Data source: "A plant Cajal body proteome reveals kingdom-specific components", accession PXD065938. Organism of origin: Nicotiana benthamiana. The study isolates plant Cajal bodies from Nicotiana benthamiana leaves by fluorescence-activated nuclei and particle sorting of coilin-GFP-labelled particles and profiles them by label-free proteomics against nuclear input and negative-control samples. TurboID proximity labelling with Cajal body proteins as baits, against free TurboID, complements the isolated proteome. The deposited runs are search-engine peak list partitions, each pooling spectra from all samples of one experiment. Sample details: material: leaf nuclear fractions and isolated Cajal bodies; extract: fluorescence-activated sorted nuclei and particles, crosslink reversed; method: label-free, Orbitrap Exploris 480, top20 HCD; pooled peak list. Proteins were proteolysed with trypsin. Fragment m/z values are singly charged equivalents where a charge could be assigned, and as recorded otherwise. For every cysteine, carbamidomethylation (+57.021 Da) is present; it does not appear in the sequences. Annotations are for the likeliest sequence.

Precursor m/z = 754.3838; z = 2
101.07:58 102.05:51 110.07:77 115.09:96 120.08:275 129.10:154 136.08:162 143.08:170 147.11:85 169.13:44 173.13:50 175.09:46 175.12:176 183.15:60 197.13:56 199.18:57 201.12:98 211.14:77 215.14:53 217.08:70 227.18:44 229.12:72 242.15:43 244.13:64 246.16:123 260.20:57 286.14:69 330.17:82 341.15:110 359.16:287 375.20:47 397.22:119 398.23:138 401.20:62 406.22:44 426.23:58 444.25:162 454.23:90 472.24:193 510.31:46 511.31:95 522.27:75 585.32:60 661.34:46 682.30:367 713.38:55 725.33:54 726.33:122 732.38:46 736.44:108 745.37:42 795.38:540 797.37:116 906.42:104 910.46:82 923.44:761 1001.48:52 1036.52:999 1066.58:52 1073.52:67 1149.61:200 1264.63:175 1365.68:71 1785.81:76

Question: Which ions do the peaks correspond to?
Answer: {"175.12": "y1 +R", "246.16": "y2 +A", "375.20": "y3 +E", "522.27": "y4 +F", "682.30": "y5 +C", "795.38": "y6 +L", "923.44": "y7 +Q", "1036.52": "y8 +L", "1149.61": "y9 +I", "1264.63": "y10 +D", "1365.68": "y11 +T", "143.08": "b2 +AA", "244.13": "b3 +T", "359.16": "b4 +D", "472.24": "b5 +I", "585.32": "b6 +L", "713.38": "b7 +Q", "906.42": "y7-NH3", "341.15": "b4-H2O", "454.23": "b5-H2O", "115.09": "a2", "444.25": "a5", "745.37": "p-H2O++", "199.18": "internal-IL-CO", "201.12": "internal-DI-CO", "217.08": "internal-TD", "227.18": "internal-IL", "229.12": "internal-DI", "242.15": "internal-LQ", "330.17": "internal-TDI", "401.20": "internal-ATDI", "101.07": "Imm-Q", "102.05": "Imm-E", "120.08": "Imm-F"}

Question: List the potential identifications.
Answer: {"AATDILQLCFEAR": "99%"}